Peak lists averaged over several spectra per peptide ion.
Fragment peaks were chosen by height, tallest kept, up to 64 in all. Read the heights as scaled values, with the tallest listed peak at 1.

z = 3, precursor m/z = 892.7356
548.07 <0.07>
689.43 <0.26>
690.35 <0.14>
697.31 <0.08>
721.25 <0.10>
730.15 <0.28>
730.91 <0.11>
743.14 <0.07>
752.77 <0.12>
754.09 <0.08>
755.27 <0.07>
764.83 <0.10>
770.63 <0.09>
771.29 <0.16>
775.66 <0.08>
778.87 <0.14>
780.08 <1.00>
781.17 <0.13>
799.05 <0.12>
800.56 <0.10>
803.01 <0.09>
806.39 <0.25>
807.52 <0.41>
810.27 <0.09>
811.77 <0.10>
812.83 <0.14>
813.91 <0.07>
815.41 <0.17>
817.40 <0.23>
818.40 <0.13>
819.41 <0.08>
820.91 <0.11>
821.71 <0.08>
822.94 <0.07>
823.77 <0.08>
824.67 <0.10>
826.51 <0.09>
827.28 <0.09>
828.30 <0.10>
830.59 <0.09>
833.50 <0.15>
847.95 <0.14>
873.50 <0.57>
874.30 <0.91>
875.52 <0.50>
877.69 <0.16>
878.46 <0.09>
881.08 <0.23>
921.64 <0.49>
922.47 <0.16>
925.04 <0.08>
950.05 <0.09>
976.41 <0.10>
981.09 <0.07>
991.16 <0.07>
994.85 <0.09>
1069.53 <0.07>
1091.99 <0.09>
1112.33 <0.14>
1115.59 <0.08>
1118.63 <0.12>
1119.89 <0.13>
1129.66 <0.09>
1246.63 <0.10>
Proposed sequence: (me2)-ASGES(ph)SDSSTDLDVVSTIQNVWDK(me2)
Chance of being right: 0.20
Other possibilities: (me2)-ASGESS(ph)DSSTDLDVVSTIQNVWDK(me2) (prob. 0.20); (me2)-AS(ph)GESSDSSTDLDVVSTIQNVWDK(me2) (prob. 0.15); (me2)-ASGESSDS(ph)STDLDVVSTIQNVWDK(me2) (prob. 0.10); other (prob. 0.35)
Interpreted peaks, taking the likeliest candidate:
780.08 b15^2
874.30 b17^2
921.64 b18-H2O^2
689.43 y5
817.40 y6
881.08 y15^2
690.35 y5 M+1
1118.63 y9
830.59 y14^2

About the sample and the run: Sample: Arabidopsis thaliana. Frag. method: CID. MS2 resolution: low (0.5 m/z tolerance).